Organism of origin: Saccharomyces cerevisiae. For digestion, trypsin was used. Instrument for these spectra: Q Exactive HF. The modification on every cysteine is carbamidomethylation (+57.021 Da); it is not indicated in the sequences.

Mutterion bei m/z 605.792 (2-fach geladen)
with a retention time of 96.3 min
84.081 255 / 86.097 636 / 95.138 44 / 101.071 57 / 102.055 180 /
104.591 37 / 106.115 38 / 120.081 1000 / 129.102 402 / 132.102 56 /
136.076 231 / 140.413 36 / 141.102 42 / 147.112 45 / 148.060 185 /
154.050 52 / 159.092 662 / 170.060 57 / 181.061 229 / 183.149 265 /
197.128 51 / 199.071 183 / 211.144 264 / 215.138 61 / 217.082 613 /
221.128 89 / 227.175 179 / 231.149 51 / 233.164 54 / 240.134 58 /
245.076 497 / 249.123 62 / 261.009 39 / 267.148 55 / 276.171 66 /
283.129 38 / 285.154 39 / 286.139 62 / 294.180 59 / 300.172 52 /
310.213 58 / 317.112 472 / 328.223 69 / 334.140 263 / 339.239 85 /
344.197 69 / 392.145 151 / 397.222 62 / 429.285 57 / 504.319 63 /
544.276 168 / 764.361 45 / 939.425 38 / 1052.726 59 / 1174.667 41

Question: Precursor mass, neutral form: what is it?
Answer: First m/z − 1.00728, then × 2: 1209.569 Da.

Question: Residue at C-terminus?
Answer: Glutamate [E].

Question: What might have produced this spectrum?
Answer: DEFFKPIWE
Confidence: high

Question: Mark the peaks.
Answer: [(84.081, "immonium K-NH3"), (86.097, "immonium L/I"), (102.055, "immonium E"), (120.081, "immonium F"), (148.060, "y(1)"), (159.092, "immonium W"), (183.149, "PI-CO internal"), (211.144, "PI internal"), (217.082, "a(2)"), (245.076, "b(2)"), (276.171, "FK internal"), (300.172, "IW internal"), (334.140, "y(2)"), (339.239, "KPI internal"), (392.145, "b(3)"), (397.222, "PIW internal"), (544.276, "y(4)"), (764.361, "b(6)")]

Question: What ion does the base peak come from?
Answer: Ion: immonium F. m/z: 120.081. Corresponds to the immonium ion of phenylalanine.

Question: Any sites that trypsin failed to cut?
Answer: It has none.

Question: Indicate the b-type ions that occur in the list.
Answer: b2, b3 and b6.